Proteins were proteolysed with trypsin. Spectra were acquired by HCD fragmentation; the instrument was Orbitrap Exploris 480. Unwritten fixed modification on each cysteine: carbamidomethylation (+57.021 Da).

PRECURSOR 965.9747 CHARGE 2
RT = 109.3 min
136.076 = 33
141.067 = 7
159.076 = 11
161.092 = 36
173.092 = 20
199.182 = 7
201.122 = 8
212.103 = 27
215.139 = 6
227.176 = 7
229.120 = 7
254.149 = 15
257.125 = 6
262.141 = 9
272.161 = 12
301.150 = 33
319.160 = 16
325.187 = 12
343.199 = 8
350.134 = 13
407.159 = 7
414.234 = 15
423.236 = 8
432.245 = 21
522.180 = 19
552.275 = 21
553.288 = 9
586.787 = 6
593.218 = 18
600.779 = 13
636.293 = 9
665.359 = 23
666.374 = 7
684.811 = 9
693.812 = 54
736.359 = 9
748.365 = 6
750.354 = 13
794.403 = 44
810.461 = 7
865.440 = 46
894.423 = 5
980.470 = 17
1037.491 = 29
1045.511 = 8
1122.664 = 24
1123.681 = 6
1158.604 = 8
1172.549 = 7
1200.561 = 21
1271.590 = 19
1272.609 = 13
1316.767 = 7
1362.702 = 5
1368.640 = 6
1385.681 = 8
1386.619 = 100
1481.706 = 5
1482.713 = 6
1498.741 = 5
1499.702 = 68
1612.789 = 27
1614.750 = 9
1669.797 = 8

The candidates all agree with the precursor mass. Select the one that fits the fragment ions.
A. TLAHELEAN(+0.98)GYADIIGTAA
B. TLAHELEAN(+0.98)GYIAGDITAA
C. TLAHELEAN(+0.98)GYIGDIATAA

Choice A (TLAHELEAN(+0.98)GYADIIGTAA).

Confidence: 0.99
Annotated peaks:
136.076  imm Y
141.067  int(GT-H2O)
159.076  int(GT)
161.092  y2
173.092  int(TA)
199.182  int(II-CO)
201.122  int(DI-CO)
215.139  b2
227.176  int(II)
229.120  int(DI)
254.149  int(IGT-H2O)
262.141  y3
272.161  int(IGT)
301.150  y4-H2O
319.160  y4
343.199  int(IGTA)
350.134  int(YAD)
407.159  int(AN(+0.98)GY)
414.234  y5-H2O
423.236  b4
432.245  y5
552.275  b5
600.779  b11²⁺
636.293  b12²⁺
665.359  b6
684.811  b13-H2O²⁺
693.812  b13²⁺
750.354  b14²⁺
794.403  b7
865.440  b8
980.470  b9
1037.491  b10
1200.561  b11
1271.590  b12
1386.619  b13
1481.706  b14-H2O
1482.713  b14-H2O 13C
1499.702  b14
1612.789  b15
1669.797  b16